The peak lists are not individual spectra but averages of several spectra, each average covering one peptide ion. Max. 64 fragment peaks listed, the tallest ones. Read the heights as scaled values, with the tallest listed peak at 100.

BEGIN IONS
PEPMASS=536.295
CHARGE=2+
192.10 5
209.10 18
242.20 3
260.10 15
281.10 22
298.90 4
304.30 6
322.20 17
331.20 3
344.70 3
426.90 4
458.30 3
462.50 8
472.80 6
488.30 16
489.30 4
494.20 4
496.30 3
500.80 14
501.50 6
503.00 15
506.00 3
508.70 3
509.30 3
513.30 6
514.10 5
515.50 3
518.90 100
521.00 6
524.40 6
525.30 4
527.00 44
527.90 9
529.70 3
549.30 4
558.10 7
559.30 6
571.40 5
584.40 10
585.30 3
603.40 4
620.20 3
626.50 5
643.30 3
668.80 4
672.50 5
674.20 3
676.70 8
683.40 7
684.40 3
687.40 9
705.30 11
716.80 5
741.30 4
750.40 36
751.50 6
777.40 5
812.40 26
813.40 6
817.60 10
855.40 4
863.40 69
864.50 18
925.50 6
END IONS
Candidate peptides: {"AHLFDVEIK": "99%"}
Mods: none
Molecular formula: C50H78N12O14
Calculated mass: 1070.5760 Da
Matched intensity: 48%
Protein: Probable hydrolase nit2 (nit2, O94660)
Position in protein: 115-123
Residues whose order the peaks leave open: none
Ions assigned: y2 +IK (260.10) | y4 +VE (488.30) | y5 +D (603.40) | y6 +F (750.40) | y7 +L (863.40) | y8++ +H (500.80) | b2 +AH (209.10) | b3 +L (322.20) | b5 +FD (584.40) | b6 +V (683.40) | b7 +E (812.40) | b8 +I (925.50) | y2-H2O (242.20) | p-H2O++ (527.00) | y4 iso1 (489.30) | b6 iso1 (684.40) | y6 iso1 (751.50) | b7 iso1 (813.40) | y7 iso1 (864.50)

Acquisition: Organism of origin: Schizosaccharomyces pombe. Dissociation method: CID. Fragment tolerance: 0.5 m/z.